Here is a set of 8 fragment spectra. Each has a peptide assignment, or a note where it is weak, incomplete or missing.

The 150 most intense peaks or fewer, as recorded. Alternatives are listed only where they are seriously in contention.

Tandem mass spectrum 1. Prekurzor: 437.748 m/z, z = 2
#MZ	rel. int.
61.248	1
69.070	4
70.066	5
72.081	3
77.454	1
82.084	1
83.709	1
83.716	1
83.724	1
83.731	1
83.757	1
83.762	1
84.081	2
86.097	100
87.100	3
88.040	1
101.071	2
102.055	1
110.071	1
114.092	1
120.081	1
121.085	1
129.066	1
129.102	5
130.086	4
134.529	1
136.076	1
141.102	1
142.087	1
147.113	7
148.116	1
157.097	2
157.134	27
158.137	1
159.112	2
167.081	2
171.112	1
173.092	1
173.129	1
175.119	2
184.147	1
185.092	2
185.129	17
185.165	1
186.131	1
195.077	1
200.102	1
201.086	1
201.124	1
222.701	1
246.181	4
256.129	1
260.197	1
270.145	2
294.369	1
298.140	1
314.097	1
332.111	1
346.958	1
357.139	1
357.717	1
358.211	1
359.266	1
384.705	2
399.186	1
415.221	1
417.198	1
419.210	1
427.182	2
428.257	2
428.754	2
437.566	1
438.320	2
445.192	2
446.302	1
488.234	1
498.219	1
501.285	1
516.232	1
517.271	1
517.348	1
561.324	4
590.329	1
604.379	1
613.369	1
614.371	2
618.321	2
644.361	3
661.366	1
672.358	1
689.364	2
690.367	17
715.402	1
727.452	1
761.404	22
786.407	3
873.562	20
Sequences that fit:
* IAES[Formyl]SLVK | 45%
* IAESS[Formyl]LVK | 40%
The peaks do not settle the modification site.
Peak annotations for the leading candidate:
y1: 147.11
y2: 246.18
y3: 359.27
y4: 446.30
y5: 561.32
y6: 690.37
y7: 761.40
b2: 185.13
b5: 516.23
y1-18: 129.10
y1-17: 130.09
y6-18: 672.36
b5-18: 498.22
a2: 157.13
a5: 488.23
int. AE-28: 173.09
int. SL-28: 173.13
int. AE: 201.09
int. SL: 201.12
int. ES[Formyl]S-18: 314.10
int. ES[Formyl]S: 332.11
int. S[Formyl]SLV: 415.22
int. ES[Formyl]SL: 445.19
imm(V): 72.08
imm(K-17): 84.08
imm(L/I): 86.10
imm(E): 102.06
imm(L/I)+i: 87.10
y1+i: 148.12
a2+i: 158.14
b2+i: 186.13

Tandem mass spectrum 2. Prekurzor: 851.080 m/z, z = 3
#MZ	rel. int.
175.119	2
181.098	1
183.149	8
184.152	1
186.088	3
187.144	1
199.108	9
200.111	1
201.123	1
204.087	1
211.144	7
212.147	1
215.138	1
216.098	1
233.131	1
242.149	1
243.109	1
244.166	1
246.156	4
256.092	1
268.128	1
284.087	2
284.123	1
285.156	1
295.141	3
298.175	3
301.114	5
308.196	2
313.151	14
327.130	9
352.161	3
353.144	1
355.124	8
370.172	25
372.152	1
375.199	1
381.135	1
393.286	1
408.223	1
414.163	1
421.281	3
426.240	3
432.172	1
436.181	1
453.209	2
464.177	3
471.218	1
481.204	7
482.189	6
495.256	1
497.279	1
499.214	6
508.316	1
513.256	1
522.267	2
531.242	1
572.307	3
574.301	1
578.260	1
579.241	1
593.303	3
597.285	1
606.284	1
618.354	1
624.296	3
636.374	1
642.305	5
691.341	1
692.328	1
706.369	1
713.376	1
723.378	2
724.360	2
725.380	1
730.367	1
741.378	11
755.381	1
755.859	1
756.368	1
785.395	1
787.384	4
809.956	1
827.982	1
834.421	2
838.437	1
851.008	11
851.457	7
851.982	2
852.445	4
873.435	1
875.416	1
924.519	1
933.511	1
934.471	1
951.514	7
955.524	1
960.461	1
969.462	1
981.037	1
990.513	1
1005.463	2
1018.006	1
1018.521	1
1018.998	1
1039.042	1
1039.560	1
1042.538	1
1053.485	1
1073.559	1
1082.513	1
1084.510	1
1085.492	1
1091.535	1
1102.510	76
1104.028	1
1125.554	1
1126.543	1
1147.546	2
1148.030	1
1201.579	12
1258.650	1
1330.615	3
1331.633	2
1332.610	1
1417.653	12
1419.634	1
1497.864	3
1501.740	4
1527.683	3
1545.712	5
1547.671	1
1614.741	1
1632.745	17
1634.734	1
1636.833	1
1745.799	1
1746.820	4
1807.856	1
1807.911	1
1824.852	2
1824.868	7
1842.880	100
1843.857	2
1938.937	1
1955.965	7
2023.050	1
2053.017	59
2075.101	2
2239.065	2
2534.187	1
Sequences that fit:
* [Formyl]-VANGEPLPLSQSEVPMSGHAFEAR | 80%
Peak annotations:
y1: 175.12
y2: 246.16
y3: 375.20
y4: 522.27
y5: 593.30
y6: 730.37
y7: 787.38
y9: 1005.46
y10: 1102.51
y11: 1201.58
y12: 1330.62
y13: 1417.65
y14: 1545.71
y15: 1632.75
y17: 1842.88
y18: 1955.97
y19: 2053.02
y20^2: 1091.54
y21: 2239.07
b2: 199.11
b3: 313.15
b4: 370.17
b5: 499.21
y10-17: 1085.49
y15-18: 1614.74
y17-18: 1824.87
y18-17: 1938.94
y19-18^2: 1018.01
b2-18: 181.10
b3-18: 295.14
b4-18: 352.16
b4-17: 353.14
b5-18: 481.20
b5-17: 482.19
b6-18: 578.26
b6-17: 579.24
b7-18: 691.34
b7-17: 692.33
a3: 285.16
a5: 471.22
int. PL-28: 183.15
int. AN: 186.09
int. LS: 201.12
int. PL: 211.14
int. SQ: 216.10
int. ANG: 243.11
int. GEP: 284.12
int. PLS: 298.18
int. NGE: 301.11
int. PLP: 308.20
int. ANGE: 372.15
int. PLPL: 421.28
int. SQSE: 432.17
int. PLPLS: 508.32
int. PLPLSQ: 636.37
int. PL-28+i: 184.15
b2+i: 200.11
int. PL+i: 212.15

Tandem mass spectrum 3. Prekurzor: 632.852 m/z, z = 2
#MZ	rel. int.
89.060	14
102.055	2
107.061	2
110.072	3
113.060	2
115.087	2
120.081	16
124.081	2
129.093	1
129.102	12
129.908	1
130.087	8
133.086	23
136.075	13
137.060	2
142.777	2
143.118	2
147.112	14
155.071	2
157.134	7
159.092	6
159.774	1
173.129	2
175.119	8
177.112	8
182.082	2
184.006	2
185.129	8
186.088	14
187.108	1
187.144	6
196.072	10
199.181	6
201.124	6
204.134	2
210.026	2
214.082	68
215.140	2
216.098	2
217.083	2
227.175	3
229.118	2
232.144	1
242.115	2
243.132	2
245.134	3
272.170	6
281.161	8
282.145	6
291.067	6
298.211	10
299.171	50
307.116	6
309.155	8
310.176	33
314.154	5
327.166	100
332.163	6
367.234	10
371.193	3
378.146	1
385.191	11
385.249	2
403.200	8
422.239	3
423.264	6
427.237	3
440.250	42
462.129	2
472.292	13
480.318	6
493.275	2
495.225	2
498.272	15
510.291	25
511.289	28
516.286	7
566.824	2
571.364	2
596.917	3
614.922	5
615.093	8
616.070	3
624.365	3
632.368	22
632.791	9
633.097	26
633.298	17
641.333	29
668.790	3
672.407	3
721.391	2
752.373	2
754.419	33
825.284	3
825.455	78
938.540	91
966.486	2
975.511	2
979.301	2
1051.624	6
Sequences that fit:
* [Formyl]-NAILAIMSIYK | 85%
Peak annotations:
y1: 147.11
y2: 310.18
y3: 423.26
y4: 510.29
y5: 641.33
y6: 754.42
y7: 825.46
y8: 938.54
y9: 1051.62
b2: 214.08
b3: 327.17
b4: 440.25
b5: 511.29
y1-18: 129.10
y1-17: 130.09
b2-18: 196.07
b3-18: 309.16
b4-18: 422.24
b5-18: 493.28
a2: 186.09
a3: 299.17
int. AI-28: 157.13
int. SI-28: 173.13
int. AI: 185.13
int. IL-28: 199.18
int. SI: 201.12
int. IL: 227.18
int. IM: 245.13
int. AIL: 298.21
int. IMS-18: 314.15
int. IMS: 332.16
int. AIMS: 403.20
int. MSIY: 495.23
imm(Y): 136.08

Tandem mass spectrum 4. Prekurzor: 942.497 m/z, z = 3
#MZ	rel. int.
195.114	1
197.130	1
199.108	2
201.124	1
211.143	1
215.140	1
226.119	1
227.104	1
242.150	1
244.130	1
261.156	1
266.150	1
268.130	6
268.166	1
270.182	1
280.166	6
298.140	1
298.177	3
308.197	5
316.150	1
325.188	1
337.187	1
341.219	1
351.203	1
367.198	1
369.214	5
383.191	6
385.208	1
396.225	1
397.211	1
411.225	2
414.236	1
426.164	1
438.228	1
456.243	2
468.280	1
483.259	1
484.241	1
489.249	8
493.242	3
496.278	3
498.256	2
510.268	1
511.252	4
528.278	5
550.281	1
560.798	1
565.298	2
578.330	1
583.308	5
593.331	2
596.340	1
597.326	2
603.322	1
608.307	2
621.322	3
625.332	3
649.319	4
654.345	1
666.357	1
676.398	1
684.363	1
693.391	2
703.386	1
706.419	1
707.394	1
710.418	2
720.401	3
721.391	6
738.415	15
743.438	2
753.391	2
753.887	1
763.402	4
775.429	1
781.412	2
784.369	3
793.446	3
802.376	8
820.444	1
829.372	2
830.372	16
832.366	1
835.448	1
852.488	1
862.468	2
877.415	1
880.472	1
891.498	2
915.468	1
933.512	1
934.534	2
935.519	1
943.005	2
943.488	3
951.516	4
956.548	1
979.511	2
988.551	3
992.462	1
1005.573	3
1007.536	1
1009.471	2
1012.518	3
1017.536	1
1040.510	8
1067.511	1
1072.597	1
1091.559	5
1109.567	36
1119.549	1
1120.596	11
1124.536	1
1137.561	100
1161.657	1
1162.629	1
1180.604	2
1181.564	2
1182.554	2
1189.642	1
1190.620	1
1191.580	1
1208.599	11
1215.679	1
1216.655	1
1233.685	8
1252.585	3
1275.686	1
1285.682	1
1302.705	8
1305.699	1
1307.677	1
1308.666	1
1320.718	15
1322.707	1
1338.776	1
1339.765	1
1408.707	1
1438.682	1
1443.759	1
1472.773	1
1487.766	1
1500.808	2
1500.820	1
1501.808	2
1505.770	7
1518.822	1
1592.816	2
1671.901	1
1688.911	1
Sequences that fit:
* IGAATNPIPVADISPTVAPPIPS[Formyl]EPMNK | 60%
* IGAATNPIPVADISPT[Formyl]VAPPIPSEPMNK | 15%
The peaks do not settle the modification site.
Peak annotations for the leading candidate:
y2: 261.16
y4: 489.25
y7: 830.37
y9: 1040.51
y10: 1137.56
y11: 1208.60
y12: 1307.68
y13: 1408.71
y14: 1505.77
y14^2: 753.39
b3: 242.15
b5: 414.24
b6: 528.28
b7: 625.33
b8: 738.42
b10: 934.53
b11: 1005.57
b12: 1120.60
b13: 1233.69
b14: 1320.72
b16: 1518.82
b18: 1688.91
y2-17: 244.13
y10-18: 1119.55
y11-17: 1191.58
y14-18: 1487.77
b5-18: 396.23
b6-18: 510.27
b6-17: 511.25
b7-17: 608.31
b8-18: 720.40
b8-17: 721.39
b11-17: 988.55
b13-18: 1215.68
b13-17: 1216.66
b14-18: 1302.71
b16-18: 1500.81
b18-17: 1671.90
a8: 710.42
int. PP: 195.11
int. PV: 197.13
int. PT: 199.11
int. IS: 201.12
int. PI: 211.14
int. EP: 227.10
int. APP: 266.15
int. PVA: 268.17
int. ISP-18: 280.17
int. DIS-18: 298.14
int. ISP: 298.18
int. PIP: 308.20
int. DIS: 316.15
int. NPI: 325.19
int. PTVA: 369.21
int. PVAD: 383.19
int. SPTV: 385.21
int. PVADI: 496.28
int. PVADIS: 583.31
int. PIPVAD: 593.33
int. PPIPS[Formyl]E: 649.32
y14^2+i: 753.89
b16-18+i: 1501.81

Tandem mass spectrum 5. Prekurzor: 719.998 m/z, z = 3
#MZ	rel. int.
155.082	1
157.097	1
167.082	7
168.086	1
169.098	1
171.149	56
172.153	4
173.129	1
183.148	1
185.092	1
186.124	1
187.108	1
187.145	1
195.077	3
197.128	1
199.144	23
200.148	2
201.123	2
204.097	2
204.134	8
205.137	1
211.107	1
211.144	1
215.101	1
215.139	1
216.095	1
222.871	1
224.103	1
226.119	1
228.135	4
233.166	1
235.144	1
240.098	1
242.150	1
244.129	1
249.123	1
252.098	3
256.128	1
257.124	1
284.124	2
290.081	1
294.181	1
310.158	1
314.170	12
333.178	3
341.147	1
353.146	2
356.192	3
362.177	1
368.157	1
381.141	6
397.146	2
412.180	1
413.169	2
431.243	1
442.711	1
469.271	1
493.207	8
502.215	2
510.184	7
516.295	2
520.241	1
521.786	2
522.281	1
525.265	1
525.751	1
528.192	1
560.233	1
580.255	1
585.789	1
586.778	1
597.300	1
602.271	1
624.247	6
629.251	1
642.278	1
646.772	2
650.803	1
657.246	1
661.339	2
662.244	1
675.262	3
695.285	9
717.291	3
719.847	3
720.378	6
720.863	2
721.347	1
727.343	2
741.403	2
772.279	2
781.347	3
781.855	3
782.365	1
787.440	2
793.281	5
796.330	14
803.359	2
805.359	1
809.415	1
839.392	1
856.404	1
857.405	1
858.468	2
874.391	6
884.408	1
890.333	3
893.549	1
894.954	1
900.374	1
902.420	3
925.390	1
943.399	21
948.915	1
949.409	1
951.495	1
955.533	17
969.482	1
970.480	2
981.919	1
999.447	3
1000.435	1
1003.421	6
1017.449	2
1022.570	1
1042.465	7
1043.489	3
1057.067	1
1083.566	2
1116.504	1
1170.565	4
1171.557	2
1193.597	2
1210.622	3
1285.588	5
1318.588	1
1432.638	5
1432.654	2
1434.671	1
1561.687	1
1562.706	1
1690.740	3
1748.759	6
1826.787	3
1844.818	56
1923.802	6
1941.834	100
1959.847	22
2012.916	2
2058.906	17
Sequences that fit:
* VVS[Formyl]PGEEFDKVFTAMC[Carbamidomethyl]EGK | 85%
Peak annotations:
y2: 204.13
y3: 333.18
y4: 493.21
y5: 624.25
y6: 695.29
y7: 796.33
y8: 943.40
y9: 1042.47
y10: 1170.57
y10^2: 585.79
y11: 1285.59
y12: 1432.65
y13: 1561.69
y13^2: 781.35
y14: 1690.74
y15^2: 874.39
y16: 1844.82
y17: 1959.85
y18: 2058.91
b2: 199.14
b3: 314.17
b10: 1116.50
y2-18: 186.12
y2-17: 187.11
y8-18: 925.39
y16-18: 1826.79
y17-18: 1941.83
a2: 171.15
int. PG: 155.08
int. VS[Formyl]: 215.10
int. DK: 244.13
int. FT: 249.12
int. PGE: 284.12
int. C[Carbamidomethyl]E: 290.08
int. EFDK: 520.24
int. PGEEF: 560.23
int. PGEEFD: 675.26
a2+i: 172.15
b2+i: 200.15
y2+i: 205.14
y13^2+i: 781.86

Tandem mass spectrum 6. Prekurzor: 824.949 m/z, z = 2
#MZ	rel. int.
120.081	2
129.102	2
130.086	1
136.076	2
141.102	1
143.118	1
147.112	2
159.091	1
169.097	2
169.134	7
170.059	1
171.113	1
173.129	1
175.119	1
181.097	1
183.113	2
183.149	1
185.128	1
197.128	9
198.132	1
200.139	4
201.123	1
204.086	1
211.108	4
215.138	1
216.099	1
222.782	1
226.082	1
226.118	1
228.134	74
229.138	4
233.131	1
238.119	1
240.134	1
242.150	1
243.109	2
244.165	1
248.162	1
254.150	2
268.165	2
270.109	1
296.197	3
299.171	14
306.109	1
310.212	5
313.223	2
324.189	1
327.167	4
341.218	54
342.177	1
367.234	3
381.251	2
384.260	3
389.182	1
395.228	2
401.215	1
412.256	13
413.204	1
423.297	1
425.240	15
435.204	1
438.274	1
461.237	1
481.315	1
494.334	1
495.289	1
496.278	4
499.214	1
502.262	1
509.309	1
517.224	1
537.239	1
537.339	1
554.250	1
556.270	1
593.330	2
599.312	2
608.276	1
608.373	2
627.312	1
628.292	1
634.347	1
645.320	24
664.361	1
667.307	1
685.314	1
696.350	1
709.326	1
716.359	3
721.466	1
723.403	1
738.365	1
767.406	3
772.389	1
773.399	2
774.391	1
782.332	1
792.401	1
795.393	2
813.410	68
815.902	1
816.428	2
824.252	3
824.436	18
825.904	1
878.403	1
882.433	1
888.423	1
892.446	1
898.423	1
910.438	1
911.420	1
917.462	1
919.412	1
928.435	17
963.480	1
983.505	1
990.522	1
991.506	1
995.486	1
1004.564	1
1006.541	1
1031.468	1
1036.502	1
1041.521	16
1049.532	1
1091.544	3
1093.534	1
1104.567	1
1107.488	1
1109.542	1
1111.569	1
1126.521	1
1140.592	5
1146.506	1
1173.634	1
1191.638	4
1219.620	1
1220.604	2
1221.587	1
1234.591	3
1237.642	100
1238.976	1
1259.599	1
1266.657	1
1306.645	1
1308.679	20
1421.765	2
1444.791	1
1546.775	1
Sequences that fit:
* INIAPVLDPAPSS[Formyl]AQK | 45%
* INIAPVLDPAPS[Formyl]SAQK | 45%
The peaks do not settle the modification site.
Peak annotations for the leading candidate:
y1: 147.11
y4: 461.24
y6: 645.32
y7: 716.36
y8: 813.41
y9: 928.44
y10: 1041.52
y11: 1140.59
y12: 1237.64
y13: 1308.68
y14: 1421.77
b2: 228.13
b3: 341.22
b4: 412.26
b5: 509.31
b6: 608.37
b7: 721.47
y1-18: 129.10
y1-17: 130.09
y6-18: 627.31
y6-17: 628.29
y8-18: 795.39
b2-17: 211.11
b3-17: 324.19
b4-17: 395.23
a2: 200.14
a3: 313.22
a4: 384.26
a5: 481.32
parent-17^2: 816.43
int. AP-28: 141.10
int. AP: 169.10
int. PV-28: 169.13
int. IA: 185.13
int. PV: 197.13
int. APV: 268.17
int. NIA: 299.17
int. PVL: 310.21
int. IAPV: 381.25
int. PVLD: 425.24
int. PSS[Formyl]AQ: 499.21
int. PVLDPA: 593.33
int. PV+i: 198.13
b2+i: 229.14

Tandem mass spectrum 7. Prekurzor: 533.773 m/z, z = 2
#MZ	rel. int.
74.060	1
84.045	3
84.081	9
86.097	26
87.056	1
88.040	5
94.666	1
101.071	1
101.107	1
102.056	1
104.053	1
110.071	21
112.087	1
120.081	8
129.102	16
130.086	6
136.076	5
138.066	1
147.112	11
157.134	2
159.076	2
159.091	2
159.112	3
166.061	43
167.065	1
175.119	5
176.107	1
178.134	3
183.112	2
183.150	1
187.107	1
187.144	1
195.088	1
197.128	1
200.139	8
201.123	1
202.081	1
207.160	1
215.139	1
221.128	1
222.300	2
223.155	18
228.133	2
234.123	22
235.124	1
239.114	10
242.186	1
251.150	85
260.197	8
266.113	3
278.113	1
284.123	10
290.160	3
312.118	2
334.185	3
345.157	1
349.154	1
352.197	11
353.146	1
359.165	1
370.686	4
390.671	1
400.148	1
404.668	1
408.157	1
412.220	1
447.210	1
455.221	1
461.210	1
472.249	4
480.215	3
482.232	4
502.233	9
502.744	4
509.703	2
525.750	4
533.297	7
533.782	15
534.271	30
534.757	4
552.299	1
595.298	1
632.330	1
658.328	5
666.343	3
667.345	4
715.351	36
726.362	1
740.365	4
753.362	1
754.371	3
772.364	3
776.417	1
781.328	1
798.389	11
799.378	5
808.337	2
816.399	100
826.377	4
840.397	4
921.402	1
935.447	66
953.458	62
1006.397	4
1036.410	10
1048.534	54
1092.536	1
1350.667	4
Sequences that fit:
* IHTGWLD[Dehydrated]SR | 85%
* IHTGWLDS[Dehydrated]R | 5%
The peaks do not settle the modification site.
Peak annotations for the leading candidate:
y1: 175.12
y3: 359.17
y4: 472.25
y5: 658.33
y6: 715.35
y7: 816.40
y8: 953.46
b2: 251.15
b3: 352.20
b5: 595.30
y4-17: 455.22
y7-18: 798.39
y7-17: 799.38
y8-18: 935.45
b3-18: 334.19
a2: 223.16
int. TG: 159.08
int. HT: 239.11
int. TGW: 345.16
imm(T): 74.06
imm(L/I): 86.10
imm(H): 110.07
imm(R-17): 112.09
imm(W): 159.09

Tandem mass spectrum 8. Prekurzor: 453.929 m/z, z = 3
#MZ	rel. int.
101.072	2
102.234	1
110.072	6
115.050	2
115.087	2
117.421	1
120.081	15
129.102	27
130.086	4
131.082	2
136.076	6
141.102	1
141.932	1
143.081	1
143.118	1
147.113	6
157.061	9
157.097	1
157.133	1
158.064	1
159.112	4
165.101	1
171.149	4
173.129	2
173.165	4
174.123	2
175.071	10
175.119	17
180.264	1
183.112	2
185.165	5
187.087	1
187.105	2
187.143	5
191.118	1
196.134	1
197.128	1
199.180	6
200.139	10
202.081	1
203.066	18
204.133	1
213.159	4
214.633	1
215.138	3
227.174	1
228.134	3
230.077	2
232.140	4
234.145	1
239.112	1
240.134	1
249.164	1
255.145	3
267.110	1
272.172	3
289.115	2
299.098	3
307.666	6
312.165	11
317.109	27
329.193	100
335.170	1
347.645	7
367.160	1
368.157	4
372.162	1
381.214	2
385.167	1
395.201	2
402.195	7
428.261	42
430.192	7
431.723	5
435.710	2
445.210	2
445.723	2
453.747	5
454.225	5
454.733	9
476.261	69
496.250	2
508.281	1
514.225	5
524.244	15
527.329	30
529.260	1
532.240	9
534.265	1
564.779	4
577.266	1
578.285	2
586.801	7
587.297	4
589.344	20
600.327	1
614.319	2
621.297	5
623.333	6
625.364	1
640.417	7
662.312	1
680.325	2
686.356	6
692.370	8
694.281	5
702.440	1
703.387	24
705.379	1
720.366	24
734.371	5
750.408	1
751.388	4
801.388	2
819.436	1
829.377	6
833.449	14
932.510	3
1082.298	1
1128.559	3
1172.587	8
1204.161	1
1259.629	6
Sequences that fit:
* GVTHEPVIVVGPR | 99%
Peak annotations:
y1: 175.12
y2: 272.17
y3: 329.19
y3^2: 165.10
y4: 428.26
y4^2: 214.63
y5: 527.33
y6: 640.42
b2: 157.10
b4: 395.20
b5: 524.24
b6: 621.30
b7: 720.37
b8: 833.45
b9: 932.51
y2-17: 255.15
y3-17: 312.17
b3-18: 240.13
a2: 129.10
a5: 496.25
a7: 692.37
int. VI-28: 185.17
int. PV: 197.13
int. VI: 213.16
int. TH: 239.11
int. HE: 267.11
int. THE: 368.16
imm(H): 110.07

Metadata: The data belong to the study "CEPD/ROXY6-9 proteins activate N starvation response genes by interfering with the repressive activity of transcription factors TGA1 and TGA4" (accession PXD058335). This sample is of Arabidopsis thaliana origin. The peptides come from proteins digested with trypsin. Tandem mass spectra were obtained on Q Exactive HF. Fragments with a clear isotope pattern were recalculated as singly charged ions.